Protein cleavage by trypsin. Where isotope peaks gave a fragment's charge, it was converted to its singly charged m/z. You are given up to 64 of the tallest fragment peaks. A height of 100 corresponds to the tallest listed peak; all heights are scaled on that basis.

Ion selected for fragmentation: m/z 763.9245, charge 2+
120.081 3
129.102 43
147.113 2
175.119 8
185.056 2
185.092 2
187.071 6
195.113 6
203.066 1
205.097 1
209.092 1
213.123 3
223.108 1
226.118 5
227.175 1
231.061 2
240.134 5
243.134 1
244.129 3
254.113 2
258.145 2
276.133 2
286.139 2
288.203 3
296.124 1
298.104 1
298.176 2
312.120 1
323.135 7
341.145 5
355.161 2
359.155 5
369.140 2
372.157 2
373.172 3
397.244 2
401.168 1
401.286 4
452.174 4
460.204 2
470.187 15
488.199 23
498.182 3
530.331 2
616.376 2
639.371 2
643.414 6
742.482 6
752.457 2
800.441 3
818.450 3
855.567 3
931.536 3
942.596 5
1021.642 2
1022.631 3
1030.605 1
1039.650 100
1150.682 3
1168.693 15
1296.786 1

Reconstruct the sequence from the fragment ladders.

The precursor has m/z 763.9245 and charge 2+, which gives a neutral mass of 1525.834 Da.

Start at 19.018 (water plus a proton) and follow the y series from the C-terminus:
y1 175.119: +156.101 = R
y2 288.203: +113.084 = L/I
y3 401.286: +113.083 = L/I
y4 530.331: +129.045 = E
y5 643.414: +113.083 = L/I
y6 742.482: +99.068 = V
y7 855.567: +113.085 = L/I
y8 942.596: +87.029 = S
y9 1039.650: +97.054 = P
y10 1168.693: +129.043 = E
y11 1296.786: +128.093 = K
Difference between MH+ and the last y ion: 230.06 = tentatively D + D

b ladder as read from the N-terminus, with a proton (1.007) as the base:
b2 231.061: +230.054 = tentatively D + D
b3 359.155: +128.094 = K
b4 488.199: +129.044 = E

Putting the steps together: <gap 230.054>KEPSLVLELLR. This is not a full sequence. L stands for leucine or isoleucine, which have the same mass.

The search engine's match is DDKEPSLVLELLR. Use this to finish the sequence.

230.054 Da is DD, whose residues add up to 230.054.
The whole peptide comes to 1525.835 Da, against 1525.834 measured.

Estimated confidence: very strong
Interpreted peaks: y9 at 1039.650, b4 at 488.199, b4-18 at 470.187, y10 at 1168.693, y1 at 175.119, y6 at 742.482, y5 at 643.414, y8 at 942.596, b3 at 359.155, KE-18 internal at 240.134, b3-18 at 341.145, y3 at 401.286, DKE internal at 373.172, y2 at 288.203, y7 at 855.567, y10-18 at 1150.682, DK internal at 244.129, y9-17 at 1022.631, PSLV internal at 397.244, y4 at 530.331, DKE-18 internal at 355.161, KE internal at 258.145, PSL internal at 298.176, a4 at 460.204, b2 at 231.061, PSLVLE internal at 639.371, y9-18 at 1021.642, PS internal at 185.092, a2 at 203.066, y11 at 1296.786, LL internal at 227.175, LE internal at 243.134